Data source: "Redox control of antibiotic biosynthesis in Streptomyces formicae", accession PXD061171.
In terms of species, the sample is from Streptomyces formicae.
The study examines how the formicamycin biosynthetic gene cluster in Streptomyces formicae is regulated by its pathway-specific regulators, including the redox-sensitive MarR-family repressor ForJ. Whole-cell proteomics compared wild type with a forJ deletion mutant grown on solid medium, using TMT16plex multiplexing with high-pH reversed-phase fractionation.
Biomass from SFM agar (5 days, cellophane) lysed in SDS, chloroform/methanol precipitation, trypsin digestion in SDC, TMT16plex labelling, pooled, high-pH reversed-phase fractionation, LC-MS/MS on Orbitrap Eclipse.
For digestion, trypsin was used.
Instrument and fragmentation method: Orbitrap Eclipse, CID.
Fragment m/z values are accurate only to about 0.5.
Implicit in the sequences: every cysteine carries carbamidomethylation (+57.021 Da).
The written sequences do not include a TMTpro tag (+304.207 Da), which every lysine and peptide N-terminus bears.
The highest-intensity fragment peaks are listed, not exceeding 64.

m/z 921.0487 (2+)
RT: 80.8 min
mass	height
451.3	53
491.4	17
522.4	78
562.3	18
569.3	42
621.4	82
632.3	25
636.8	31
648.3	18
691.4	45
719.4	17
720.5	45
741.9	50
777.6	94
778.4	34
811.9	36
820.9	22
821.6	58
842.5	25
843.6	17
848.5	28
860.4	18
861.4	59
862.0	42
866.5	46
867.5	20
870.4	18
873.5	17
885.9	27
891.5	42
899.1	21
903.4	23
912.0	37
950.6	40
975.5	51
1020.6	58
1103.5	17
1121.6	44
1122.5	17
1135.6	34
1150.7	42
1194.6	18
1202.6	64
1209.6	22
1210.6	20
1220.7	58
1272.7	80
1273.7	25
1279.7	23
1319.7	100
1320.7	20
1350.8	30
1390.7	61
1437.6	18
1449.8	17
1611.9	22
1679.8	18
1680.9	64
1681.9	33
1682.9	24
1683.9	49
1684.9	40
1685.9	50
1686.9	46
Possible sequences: {"SVAESLETVVAK": "firm, 99%"}
Modified residues: only the fixed ones
Theoretical neutral mass: 1840.0803 Da
Explained intensity: 45%
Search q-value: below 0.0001
Protein: Protein GrpE (grpE, A0A291QC18)
Protein positions: 131-142
Organism: Streptomyces formicae
Precursor neutral mass: 1840.083 Da
Fragment assignments:
  451.3 y(1)
  522.4 y(2)
  621.4 y(3)
  720.5 y(4)
  821.6 y(5)
  950.6 y(6)
  1150.7 y(8)
  1279.7 y(9)
  1350.8 y(10)
  1449.8 y(11)
  491.4 b(2)
  562.3 b(3)
  691.4 b(4)
  891.5 b(6)
  1020.6 b(7)
  1121.6 b(8)
  1220.7 b(9)
  1319.7 b(10)
  1390.7 b(11)
  873.5 b(6)-H2O
  1103.5 b(8)-H2O
  1202.6 b(9)-H2O
  912.0 p-H2O 2+
  1122.5 b(8) 13C
  1320.7 b(10) 13C